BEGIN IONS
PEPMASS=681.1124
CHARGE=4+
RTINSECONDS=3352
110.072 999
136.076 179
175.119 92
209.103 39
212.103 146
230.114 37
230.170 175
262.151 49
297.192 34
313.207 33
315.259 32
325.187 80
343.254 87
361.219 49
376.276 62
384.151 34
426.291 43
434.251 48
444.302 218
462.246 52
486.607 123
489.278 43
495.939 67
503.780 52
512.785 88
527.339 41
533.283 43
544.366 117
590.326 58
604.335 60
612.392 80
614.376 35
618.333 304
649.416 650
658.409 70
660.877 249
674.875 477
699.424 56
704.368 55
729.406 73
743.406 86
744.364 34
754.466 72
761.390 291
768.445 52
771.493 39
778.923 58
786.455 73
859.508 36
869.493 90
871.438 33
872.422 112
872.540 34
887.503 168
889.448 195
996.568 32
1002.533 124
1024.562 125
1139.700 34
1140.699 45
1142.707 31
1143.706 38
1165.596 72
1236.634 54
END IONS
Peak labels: 175.119 [y1], 262.151 [y2], 361.219 [y3], 489.278 [y4], 590.326 [y5], 704.368 [y6], 761.390 [y7], 889.448 [y8], 1002.533 [y9], 1165.596 [y10], 1236.634 [y11], 343.254 [b1], 444.302 [b2], 612.392 [b4], 699.424 [b5], 786.455 [b6], 887.503 [b7], 1024.562 [b8], 512.785 [b8^2], 618.333 [b10^2], 674.875 [b11^2], 743.406 [b12^2], 495.939 [b12^3], 778.923 [b13^2], 744.364 [y7-NH3], 871.438 [y8-H2O], 872.422 [y8-NH3], 426.291 [b2-H2O], 768.445 [b6-H2O], 869.493 [b7-H2O], 503.780 [b8-H2O^2], 315.259 [a1], 859.508 [a7], 996.568 [a8], 209.103 [internal HA], 212.103 [internal PN], 230.114 [internal TQ], 325.187 [internal PNL], 462.246 [internal HPNL], 533.283 [internal PNLHA], 110.072 [immonium H], 136.076 [immonium Y], 230.170 [tag ion]
First choice: [+229.1629]-LTPASSTHPNLHAYLQGNTQVSR [0.99]
Theoretical neutral mass: 2720.4197 Da
Error: +0.3 ppm
Share of listed intensity explained: 73%
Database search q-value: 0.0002
Measured neutral mass: 2720.420 Da

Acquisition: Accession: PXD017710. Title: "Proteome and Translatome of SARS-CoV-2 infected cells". The sample under study is from Homo sapiens. The digesting enzyme was trypsin. Note that the data were acquired on Q Exactive HF with HCD fragmentation.